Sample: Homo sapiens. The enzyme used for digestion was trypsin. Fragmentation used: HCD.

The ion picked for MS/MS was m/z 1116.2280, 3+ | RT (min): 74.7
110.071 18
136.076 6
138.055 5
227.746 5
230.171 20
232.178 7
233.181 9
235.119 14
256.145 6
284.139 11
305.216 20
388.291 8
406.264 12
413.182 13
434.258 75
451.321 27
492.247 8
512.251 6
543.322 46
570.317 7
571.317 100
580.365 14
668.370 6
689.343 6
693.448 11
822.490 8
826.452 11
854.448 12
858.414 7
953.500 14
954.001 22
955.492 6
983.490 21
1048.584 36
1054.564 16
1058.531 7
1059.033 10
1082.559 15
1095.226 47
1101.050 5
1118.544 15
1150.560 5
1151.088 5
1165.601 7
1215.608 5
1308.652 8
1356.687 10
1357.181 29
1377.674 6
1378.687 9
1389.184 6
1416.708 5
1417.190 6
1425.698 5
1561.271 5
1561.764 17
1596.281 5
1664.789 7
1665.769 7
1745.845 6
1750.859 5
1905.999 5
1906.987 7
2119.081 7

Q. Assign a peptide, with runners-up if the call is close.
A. [TMTpro]-EHPWEVM[Oxidation]PDLYFYRDPEEIEK[TMTpro]
Confidence in the match: near certain

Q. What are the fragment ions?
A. 110.07 imm. H, 136.08 imm. Y, 235.12 int. HP, 256.15 int. PW-CO, 284.14 int. PW, 305.22 intact tag, 406.26 a1, 413.18 int. PWE, 434.26 b1, 451.32 y1, 492.25 b5^2+, 512.25 int. PWEV, 543.32 a2, 571.32 b2, 580.37 y2, 668.37 b3, 693.45 y3, 822.49 y4, 826.45 a4, 854.45 b4, 953.50 y12^2+, 954.00 y12^2+ M+1, 955.49 a5, 983.49 b5, 1048.58 y6, 1054.56 a6, 1082.56 b6, 1165.60 b7-CH4SO, 1377.67 b9-CH4SO, 1378.69 b9-CH4SO M+1, 1906.00 y12, 1906.99 y12 M+1